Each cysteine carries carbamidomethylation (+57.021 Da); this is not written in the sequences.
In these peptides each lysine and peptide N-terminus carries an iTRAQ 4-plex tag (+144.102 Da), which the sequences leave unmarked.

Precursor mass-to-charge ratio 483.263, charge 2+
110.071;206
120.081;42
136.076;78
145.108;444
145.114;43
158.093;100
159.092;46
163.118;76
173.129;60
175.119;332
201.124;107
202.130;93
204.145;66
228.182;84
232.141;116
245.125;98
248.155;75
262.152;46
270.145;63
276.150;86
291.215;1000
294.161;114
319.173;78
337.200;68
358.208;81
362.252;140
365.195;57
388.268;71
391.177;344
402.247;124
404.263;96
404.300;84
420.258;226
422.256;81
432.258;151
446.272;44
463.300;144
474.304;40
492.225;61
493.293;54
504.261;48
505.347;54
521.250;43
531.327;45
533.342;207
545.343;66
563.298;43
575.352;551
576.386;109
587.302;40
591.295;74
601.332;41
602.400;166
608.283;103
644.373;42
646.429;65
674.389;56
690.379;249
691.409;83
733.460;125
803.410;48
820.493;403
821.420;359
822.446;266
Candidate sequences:
* MDISSLR, fairly high, 90%
Modifications: only the fixed ones; Share of listed intensity explained: 28%; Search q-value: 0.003
What each peak is:
110.071;206 [?]
120.081;42 [?]
136.076;78 [?]
145.108;444 [tag ion]
145.114;43 [?]
158.093;100 [y1-17]
159.092;46 [?]
163.118;76 [?]
173.129;60 [?]
175.119;332 [y1]
201.124;107 [?]
202.130;93 [?]
204.145;66 [?]
228.182;84 [?]
232.141;116 [?]
245.125;98 [?]
248.155;75 [a1]
262.152;46 [?]
270.145;63 [?]
276.150;86 [b1]
291.215;1000 [?]
294.161;114 [?]
319.173;78 [?]
337.200;68 [?]
358.208;81 [y3-17]
362.252;140 [?]
365.195;57 [?]
388.268;71 [?]
391.177;344 [b2]
402.247;124 [?]
404.263;96 [?]
404.300;84 [?]
420.258;226 [?]
422.256;81 [?]
432.258;151 [?]
446.272;44 [?]
463.300;144 [?]
474.304;40 [?]
492.225;61 [?]
493.293;54 [?]
504.261;48 [b3]
505.347;54 [?]
521.250;43 [?]
531.327;45 [?]
533.342;207 [?]
545.343;66 [?]
563.298;43 [a4]
575.352;551 [y5]
576.386;109 [?]
587.302;40 [?]
591.295;74 [b4]
601.332;41 [?]
602.400;166 [?]
608.283;103 [?]
644.373;42 [?]
646.429;65 [?]
674.389;56 [?]
690.379;249 [y6]
691.409;83 [?]
733.460;125 [?]
803.410;48 [?]
820.493;403 [?]
821.420;359 [?]
822.446;266 [?]

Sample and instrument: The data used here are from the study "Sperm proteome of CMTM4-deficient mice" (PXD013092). This sample is of Mus musculus origin. Conditions of this sample: material: sperm; itraq mix: Cmtm4 knockout and wild type. Protease: trypsin. Measured on Q Exactive.